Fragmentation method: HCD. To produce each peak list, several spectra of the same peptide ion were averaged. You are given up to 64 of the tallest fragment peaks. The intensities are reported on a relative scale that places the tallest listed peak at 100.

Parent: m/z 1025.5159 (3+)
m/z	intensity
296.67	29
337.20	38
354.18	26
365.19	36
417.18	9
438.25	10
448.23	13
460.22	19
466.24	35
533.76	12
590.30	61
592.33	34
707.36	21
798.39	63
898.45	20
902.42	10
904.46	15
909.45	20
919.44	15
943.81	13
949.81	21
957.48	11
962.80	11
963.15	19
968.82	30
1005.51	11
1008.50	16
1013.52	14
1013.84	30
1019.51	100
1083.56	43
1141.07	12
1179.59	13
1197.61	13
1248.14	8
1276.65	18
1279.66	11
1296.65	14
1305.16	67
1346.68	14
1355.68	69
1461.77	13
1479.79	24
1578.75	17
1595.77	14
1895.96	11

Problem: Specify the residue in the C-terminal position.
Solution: Arginine, written R.

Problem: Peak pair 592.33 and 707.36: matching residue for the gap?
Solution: With a residue mass of 115.03, aspartate (D) matches the gap of 115.03.

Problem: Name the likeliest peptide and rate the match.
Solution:
#1 GLGHTGGTLDKLESIPGFDIFPDDNRFR	0.99

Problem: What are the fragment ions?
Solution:
1019.51 → y17++
1355.68 → y24++
1305.16 → y23++
798.39 → y13++
590.30 → y9++
1083.56 → y18++
337.20 → a4
365.19 → b4
466.24 → b5
592.33 → y4
968.82 → y26+++
296.67 → y4++
354.18 → y5++
1479.79 → b15
707.36 → y5
949.81 → y25+++
909.45 → b10
898.45 → y15++
460.22 → y7++
1276.65 → y22++
1578.75 → y13-NH3
919.44 → y7
1595.77 → y13
1346.68 → y24-H2O++
1296.65 → y23-NH3++
1197.61 → y20++
448.23 → b5-H2O
1461.77 → b15-H2O
1179.59 → y9
533.76 → y8++
1141.07 → y19++
1895.96 → b19
1279.66 → b13
438.25 → a5
902.42 → y7-NH3
417.18 → PGFD internal
1248.14 → y21++